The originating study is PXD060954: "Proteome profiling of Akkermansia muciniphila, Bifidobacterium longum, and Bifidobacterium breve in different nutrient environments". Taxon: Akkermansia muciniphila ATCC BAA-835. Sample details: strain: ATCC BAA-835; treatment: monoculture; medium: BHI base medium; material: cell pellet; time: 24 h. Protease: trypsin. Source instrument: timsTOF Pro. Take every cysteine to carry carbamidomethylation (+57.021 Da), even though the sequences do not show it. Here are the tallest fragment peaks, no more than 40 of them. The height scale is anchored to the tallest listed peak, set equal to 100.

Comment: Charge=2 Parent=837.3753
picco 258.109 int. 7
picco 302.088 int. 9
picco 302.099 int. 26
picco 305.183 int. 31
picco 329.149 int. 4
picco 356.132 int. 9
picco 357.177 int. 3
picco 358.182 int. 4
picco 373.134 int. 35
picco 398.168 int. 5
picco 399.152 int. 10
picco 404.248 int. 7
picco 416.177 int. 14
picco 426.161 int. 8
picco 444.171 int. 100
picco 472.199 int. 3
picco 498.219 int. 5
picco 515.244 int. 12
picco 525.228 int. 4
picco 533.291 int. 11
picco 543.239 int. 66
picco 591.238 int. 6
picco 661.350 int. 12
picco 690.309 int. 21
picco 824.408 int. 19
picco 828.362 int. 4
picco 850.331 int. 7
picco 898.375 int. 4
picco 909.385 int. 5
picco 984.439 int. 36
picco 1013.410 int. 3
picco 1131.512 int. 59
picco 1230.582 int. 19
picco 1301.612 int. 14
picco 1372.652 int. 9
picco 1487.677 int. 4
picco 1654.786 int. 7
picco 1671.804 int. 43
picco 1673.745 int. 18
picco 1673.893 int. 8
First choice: DADAAVFCYQEVASK
How sure: confident
Lower-ranked matches: none
Precursor mass error: -2.5 ppm
Share of listed intensity explained: 82%
Cleavages seen: 11 of 14
Source protein: Tetratricopeptide TPR_2 repeat protein (Amuc_0610, B2UPH0)
Protein positions: 279-293
Precursor neutral mass: 1672.736 Da
Residues the ladder does not order: D1-A2, A13-K15
Ion assignments:
* 258.109 = QE internal
* 302.099 = b3
* 305.183 = y3
* 357.177 = QEV internal
* 373.134 = b4
* 404.248 = y4
* 416.177 = a5
* 426.161 = b5-H2O
* 444.171 = b5
* 515.244 = a6
* 525.228 = b6-H2O
* 533.291 = y5
* 543.239 = b6
* 661.350 = y6
* 690.309 = b7
* 824.408 = y7
* 828.362 = parent-H2O^2
* 850.331 = b8
* 984.439 = y8
* 1013.410 = b9
* 1131.512 = y9
* 1230.582 = y10
* 1301.612 = y11
* 1372.652 = y12
* 1487.677 = y13
* 1673.745 = parent